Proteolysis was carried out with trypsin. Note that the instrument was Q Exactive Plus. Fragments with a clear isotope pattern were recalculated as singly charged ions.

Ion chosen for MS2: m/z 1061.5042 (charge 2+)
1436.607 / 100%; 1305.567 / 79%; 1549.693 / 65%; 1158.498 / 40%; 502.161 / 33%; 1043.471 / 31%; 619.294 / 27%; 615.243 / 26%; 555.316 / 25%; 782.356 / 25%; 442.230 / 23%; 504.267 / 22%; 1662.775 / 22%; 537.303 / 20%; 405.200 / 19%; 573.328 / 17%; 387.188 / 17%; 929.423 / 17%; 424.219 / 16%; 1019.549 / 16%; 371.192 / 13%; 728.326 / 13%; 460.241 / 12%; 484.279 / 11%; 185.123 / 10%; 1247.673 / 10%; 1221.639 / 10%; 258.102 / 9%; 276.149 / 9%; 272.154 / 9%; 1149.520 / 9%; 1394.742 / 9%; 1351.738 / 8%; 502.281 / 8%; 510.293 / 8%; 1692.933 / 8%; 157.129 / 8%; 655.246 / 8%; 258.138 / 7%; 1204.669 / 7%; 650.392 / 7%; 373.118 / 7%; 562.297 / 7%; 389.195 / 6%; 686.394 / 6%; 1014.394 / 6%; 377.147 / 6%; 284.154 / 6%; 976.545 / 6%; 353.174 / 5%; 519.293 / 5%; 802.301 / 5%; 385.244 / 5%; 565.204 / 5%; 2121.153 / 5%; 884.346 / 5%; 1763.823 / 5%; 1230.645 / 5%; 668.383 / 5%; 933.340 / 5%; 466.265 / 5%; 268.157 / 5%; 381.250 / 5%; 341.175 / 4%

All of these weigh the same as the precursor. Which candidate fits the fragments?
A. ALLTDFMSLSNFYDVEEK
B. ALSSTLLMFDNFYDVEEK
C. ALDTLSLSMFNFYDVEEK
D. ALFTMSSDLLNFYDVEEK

Which one? B, ALSSTLLMFDNFYDVEEK. Matching the b and y ions to the spectrum gives 6 for A, 14 for B, 6 for C and 6 for D.

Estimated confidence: near certain, 99%
Peak identities: internal-FDN at 377.15, y3-H2O at 387.19, y3 at 405.20, b5-H2O at 442.23, b5 at 460.24, y4 at 504.27, b6-H2O at 555.32, b6 at 573.33, y5 at 619.29, y6 at 782.36, y7 at 929.42, y8 at 1043.47, y9 at 1158.50, y10 at 1305.57, y11 at 1436.61, y12 at 1549.69, y13 at 1662.78, y14 at 1763.82